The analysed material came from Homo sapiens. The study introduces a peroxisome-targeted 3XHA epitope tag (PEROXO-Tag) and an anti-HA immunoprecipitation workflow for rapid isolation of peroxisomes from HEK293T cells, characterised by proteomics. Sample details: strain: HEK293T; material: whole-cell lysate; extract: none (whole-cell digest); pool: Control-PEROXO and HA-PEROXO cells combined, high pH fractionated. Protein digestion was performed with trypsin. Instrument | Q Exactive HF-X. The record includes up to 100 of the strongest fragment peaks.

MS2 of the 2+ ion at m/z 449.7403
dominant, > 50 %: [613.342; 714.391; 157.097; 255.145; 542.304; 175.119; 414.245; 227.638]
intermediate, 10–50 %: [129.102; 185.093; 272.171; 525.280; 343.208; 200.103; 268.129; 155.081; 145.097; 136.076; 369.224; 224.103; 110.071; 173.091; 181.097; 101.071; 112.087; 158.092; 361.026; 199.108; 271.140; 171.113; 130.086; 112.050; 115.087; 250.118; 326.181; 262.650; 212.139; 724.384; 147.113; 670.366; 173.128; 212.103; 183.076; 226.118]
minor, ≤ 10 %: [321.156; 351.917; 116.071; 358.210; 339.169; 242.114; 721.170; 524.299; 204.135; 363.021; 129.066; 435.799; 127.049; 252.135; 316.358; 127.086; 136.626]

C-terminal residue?
Arginine, R.

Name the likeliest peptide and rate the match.
SPTAQAAPR
Probability correct: 0.99
Close rivals: none in contention

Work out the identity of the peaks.
- y6, 613.342
- y7, 714.391
- a2, 157.097
- y2-NH3, 255.145
- y5, 542.304
- y1, 175.119
- y4, 414.245
- b2, 185.093
- y2, 272.171
- y5-NH3, 525.280
- y3, 343.208
- AQ internal, 200.103
- b3-H2O, 268.129
- TA-H2O internal, 155.081
- TA-CO internal, 145.097
- TA internal, 173.091
- PT-H2O internal, 181.097
- immonium Q, 101.071
- immonium R-NH3, 112.087
- y1-NH3, 158.092
- PT internal, 199.108
- AQA internal, 271.140
- PT-CO internal, 171.113
- y3-NH3, 326.181
- b4-H2O, 339.169

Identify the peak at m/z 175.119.
The annotation at m/z 175.119 is y1, which stands for the last residue (R), charge 1+.